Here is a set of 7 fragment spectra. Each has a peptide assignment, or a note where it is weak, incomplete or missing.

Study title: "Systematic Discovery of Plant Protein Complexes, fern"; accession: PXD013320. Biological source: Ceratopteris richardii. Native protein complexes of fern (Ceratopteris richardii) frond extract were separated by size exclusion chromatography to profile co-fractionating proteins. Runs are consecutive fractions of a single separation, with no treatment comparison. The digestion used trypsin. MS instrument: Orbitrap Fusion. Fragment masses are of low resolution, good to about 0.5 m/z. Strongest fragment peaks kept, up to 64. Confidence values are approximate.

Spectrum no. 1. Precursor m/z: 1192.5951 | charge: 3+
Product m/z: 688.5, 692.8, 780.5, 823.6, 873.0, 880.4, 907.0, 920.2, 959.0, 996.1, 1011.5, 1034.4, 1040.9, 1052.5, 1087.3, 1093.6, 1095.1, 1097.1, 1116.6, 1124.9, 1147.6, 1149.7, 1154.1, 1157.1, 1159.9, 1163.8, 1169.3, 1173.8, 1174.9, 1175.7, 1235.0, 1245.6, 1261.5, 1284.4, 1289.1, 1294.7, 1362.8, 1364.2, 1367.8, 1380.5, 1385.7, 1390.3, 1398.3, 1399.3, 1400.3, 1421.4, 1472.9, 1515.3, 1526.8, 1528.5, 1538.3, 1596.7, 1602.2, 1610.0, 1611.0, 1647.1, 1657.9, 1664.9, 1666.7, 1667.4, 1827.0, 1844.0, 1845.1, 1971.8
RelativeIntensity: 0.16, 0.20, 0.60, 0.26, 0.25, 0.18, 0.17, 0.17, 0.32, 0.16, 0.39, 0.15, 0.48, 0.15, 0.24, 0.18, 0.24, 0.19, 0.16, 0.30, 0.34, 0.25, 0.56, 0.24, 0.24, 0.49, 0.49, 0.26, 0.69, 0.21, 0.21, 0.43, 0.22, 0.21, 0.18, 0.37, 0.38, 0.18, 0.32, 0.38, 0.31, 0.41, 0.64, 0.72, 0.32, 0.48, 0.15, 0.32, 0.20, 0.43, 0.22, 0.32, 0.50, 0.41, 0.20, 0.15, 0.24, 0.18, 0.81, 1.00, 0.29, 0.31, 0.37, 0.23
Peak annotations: {"780.5": "y6", "1052.5": "y9 +SNA", "823.6": "b16²⁺", "873.0": "b17²⁺ +V", "1844.0": "b18 +V", "1971.8": "b20 +AG", "1362.8": "b27²⁺", "1398.3": "b28²⁺ +A", "1528.5": "b30²⁺ +PY", "1610.0": "b31²⁺ +Y", "1666.7": "b32²⁺ +L", "1034.4": "y9-H2O", "907.0": "y17-H2O²⁺", "1827.0": "b18-NH3", "1845.1": "b18+i"}
Best hit: AVQLAAQSIQLGHNDVVVAGGM[+15.9949]ESMSNAPYYLPK with an M+1 precursor
Posterior probability: 0.60
Could also be: AVQLAAQSIQLGHNDVVVAGGMESM[+15.9949]SNAPYYLPK with an M+1 precursor (prob. 0.25); another sequence or form (prob. 0.15)
Same sequence; the site is what is uncertain.

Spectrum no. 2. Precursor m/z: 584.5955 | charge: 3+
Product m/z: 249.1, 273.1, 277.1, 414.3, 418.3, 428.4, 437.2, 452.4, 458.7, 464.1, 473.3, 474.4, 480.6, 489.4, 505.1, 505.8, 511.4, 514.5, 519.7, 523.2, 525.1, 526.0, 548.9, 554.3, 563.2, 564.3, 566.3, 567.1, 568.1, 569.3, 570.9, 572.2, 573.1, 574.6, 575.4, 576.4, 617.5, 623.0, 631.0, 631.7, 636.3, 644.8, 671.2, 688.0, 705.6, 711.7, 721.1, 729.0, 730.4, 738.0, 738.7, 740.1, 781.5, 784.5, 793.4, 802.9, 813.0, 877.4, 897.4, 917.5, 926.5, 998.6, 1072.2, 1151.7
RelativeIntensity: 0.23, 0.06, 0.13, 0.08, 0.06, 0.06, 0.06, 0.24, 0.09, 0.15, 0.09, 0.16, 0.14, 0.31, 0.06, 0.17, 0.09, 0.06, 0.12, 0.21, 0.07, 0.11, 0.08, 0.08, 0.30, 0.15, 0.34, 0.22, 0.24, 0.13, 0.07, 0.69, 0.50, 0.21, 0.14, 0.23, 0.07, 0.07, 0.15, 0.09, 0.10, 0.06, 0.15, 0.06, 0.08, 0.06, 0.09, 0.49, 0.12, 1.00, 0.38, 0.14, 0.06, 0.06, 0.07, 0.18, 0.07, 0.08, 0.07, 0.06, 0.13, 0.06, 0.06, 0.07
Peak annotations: {"473.3": "y5", "418.3": "y8²⁺ +M[+15.9949]NT", "526.0": "y11²⁺ +GGT", "1151.7": "y12 +T", "576.4": "y12²⁺", "644.8": "y13²⁺ +H", "738.0": "y15²⁺ +SV", "277.1": "b2 +FE", "458.7": "b9²⁺", "671.2": "y7-NH3", "729.0": "y15-H2O²⁺", "793.4": "y16-H2O²⁺", "631.0": "b12-H2O²⁺", "249.1": "a2", "730.4": "a7"}
Best hit: FESVHTGGTM[+15.9949]NTPDGGK with an M+1 precursor
Posterior probability: 0.99

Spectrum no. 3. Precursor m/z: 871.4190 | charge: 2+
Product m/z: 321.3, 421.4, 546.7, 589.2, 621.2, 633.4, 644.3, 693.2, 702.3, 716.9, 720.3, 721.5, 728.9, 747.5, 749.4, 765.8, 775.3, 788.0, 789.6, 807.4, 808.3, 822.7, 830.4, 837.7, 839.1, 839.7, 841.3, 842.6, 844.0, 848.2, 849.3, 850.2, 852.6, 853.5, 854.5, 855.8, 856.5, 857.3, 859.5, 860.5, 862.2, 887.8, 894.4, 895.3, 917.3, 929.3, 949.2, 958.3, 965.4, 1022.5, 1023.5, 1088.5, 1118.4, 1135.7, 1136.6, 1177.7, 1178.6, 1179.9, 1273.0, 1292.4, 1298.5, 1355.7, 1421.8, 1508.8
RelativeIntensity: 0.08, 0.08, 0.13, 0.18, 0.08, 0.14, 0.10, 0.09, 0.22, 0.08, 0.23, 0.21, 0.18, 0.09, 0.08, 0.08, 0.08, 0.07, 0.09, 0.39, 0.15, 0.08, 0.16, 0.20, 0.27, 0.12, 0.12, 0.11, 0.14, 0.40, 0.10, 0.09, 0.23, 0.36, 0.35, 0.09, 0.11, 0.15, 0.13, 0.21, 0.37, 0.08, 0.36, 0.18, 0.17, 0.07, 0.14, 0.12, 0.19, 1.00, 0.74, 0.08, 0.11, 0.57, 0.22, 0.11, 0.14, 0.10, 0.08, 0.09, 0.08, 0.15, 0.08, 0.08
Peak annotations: {"807.4": "y7", "894.4": "y8 +S", "965.4": "y9 +A", "1022.5": "y10 +G", "1135.7": "y11 +I", "1298.5": "y12 +Y", "1355.7": "y13 +G", "728.9": "y14²⁺ +T", "720.3": "b7", "1421.8": "b14", "1508.8": "b15 +S", "589.2": "b6-H2O", "702.3": "b7-H2O", "830.4": "b9-H2O", "917.3": "b10-H2O", "749.4": "a8", "862.2": "precursor-H2O²⁺", "808.3": "y7+i", "895.3": "y8+i", "1023.5": "y10+i", "1136.6": "y11+i"}
Best hit: VGETGYIGASPM[+15.9949]LESSK
Posterior probability: 0.99

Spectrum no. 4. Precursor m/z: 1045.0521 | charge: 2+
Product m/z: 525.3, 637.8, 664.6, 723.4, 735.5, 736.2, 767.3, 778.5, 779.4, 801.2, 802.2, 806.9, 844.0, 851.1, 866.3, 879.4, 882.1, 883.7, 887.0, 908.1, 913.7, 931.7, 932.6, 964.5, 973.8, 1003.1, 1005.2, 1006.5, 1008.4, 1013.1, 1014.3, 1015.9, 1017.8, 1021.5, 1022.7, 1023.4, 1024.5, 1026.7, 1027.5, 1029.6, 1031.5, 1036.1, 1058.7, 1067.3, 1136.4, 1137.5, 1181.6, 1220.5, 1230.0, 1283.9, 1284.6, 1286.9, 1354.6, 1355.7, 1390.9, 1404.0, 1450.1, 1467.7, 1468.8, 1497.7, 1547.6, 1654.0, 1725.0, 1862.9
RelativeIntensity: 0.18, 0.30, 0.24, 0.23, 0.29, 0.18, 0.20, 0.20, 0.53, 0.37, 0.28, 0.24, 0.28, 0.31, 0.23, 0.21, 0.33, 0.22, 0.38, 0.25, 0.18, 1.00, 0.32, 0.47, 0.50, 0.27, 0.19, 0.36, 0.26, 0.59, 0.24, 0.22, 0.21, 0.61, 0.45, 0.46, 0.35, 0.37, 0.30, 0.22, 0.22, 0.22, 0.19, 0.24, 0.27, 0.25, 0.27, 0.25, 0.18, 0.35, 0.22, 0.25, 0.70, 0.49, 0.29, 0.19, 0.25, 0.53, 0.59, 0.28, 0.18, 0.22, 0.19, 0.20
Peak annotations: {"779.4": "y6", "1023.4": "y8 +DE", "1136.4": "y9 +I", "1354.6": "y11 +AM[+15.9949]", "1467.7": "y12 +L", "931.7": "y16²⁺", "735.5": "b7", "1181.6": "b11", "1725.0": "b16", "778.5": "a8", "1036.1": "precursor-H2O²⁺", "1024.5": "y8+i", "1355.7": "y11+i"}
Best hit: VKPLAILAM[+15.9949]IDEGELDW[+31.9898]K
Posterior probability: 0.85
Could also be: another sequence or form (prob. 0.15)

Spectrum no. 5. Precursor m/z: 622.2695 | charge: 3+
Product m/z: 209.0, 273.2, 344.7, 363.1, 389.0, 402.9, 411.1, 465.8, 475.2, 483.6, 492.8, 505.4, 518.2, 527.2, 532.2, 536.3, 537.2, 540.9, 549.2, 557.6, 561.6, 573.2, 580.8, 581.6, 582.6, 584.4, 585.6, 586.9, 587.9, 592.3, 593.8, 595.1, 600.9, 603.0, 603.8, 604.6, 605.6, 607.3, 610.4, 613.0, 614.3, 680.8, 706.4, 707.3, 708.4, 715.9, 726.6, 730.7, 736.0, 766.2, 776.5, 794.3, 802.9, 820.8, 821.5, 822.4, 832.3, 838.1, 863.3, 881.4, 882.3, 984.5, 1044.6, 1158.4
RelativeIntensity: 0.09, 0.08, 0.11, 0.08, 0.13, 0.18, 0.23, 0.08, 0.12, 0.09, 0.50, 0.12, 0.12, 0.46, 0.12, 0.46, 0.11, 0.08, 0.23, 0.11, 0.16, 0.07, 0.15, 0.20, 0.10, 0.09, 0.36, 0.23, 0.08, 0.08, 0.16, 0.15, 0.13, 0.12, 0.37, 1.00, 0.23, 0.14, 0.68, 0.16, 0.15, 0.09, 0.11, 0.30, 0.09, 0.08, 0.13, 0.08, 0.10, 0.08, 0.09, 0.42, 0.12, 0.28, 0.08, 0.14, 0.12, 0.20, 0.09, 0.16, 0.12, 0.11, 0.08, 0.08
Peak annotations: {"505.4": "y5", "592.3": "y6 +S", "707.3": "y7 +N[+0.9840]", "794.3": "y8 +S", "881.4": "y9 +S", "1044.6": "y10 +Y", "706.4": "y13²⁺ +HDD", "820.8": "y15²⁺ +TQ", "411.1": "b7²⁺", "984.5": "b8 +Y", "492.8": "b8²⁺", "536.3": "b9²⁺ +S", "1158.4": "b10 +S", "680.8": "b12²⁺ +N[+0.9840]S", "573.2": "b5-H2O", "527.2": "b9-H2O²⁺", "708.4": "y7+i"}
Best hit: SHTQHDDYSSN[+0.9840]SGSITK
Posterior probability: 0.95

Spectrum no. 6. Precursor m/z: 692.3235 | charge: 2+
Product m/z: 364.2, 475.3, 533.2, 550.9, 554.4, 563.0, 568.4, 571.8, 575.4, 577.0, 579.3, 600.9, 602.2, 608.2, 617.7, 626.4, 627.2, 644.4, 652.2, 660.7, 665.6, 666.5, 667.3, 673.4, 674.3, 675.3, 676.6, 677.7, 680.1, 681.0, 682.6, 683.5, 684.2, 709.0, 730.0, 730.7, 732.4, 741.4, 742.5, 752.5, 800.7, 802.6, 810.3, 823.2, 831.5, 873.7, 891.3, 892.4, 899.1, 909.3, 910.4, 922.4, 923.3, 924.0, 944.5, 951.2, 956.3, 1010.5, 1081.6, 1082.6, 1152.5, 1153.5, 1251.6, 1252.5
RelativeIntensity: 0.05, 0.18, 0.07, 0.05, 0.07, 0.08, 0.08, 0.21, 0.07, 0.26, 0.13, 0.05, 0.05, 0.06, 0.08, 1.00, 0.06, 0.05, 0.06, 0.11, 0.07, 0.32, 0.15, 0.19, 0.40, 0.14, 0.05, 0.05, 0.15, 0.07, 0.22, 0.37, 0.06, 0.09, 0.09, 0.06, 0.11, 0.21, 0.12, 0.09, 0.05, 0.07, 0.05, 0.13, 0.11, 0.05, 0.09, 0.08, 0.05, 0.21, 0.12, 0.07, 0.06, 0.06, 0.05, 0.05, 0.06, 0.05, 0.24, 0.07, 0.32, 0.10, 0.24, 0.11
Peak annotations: {"475.3": "y5", "675.3": "y7 +TV", "608.2": "b6", "810.3": "b8 +TT", "909.3": "b9 +V", "1010.5": "b10 +T", "1152.5": "b12 +AA", "1251.6": "b13 +V", "922.4": "y9-NH3", "891.3": "b9-H2O", "683.5": "precursor-H2O²⁺", "910.4": "b9+i", "1153.5": "b12+i", "1252.5": "b13+i"}
Best hit: DGSGQYTTVTAAVN
Posterior probability: 0.99

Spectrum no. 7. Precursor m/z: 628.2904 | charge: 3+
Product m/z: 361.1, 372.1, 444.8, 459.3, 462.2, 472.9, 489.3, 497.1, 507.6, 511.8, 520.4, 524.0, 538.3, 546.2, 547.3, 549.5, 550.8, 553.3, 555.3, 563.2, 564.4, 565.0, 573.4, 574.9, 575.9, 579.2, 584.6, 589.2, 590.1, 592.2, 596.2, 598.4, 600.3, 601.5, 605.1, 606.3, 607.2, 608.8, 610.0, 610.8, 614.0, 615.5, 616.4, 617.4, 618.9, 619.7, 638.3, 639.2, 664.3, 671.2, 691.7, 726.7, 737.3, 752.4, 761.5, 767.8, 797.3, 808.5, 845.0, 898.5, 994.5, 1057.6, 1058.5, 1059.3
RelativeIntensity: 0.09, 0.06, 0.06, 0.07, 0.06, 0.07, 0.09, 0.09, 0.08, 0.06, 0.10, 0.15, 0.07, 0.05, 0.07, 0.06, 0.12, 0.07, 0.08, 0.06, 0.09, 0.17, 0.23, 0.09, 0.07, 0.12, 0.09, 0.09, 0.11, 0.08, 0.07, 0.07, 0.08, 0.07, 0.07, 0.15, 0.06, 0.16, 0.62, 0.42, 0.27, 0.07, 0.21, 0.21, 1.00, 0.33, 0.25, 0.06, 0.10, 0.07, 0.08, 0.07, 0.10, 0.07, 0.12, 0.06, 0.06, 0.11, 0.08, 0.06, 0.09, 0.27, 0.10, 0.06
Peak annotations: {"361.1": "y3 +ADR", "524.0": "y4 +Y", "638.3": "y5 +N", "737.3": "y6 +V", "808.5": "y7 +A", "994.5": "y9 +GE", "590.1": "y15³⁺", "546.2": "b5", "444.8": "b8²⁺ +TLQ", "573.4": "b11²⁺ +GEA", "761.5": "b14²⁺ +VNY", "564.4": "b11-H2O²⁺", "639.2": "y5+i"}
Best hit: GGHYMTLQGEAVNYADR with an M+1 precursor
Posterior probability: 0.99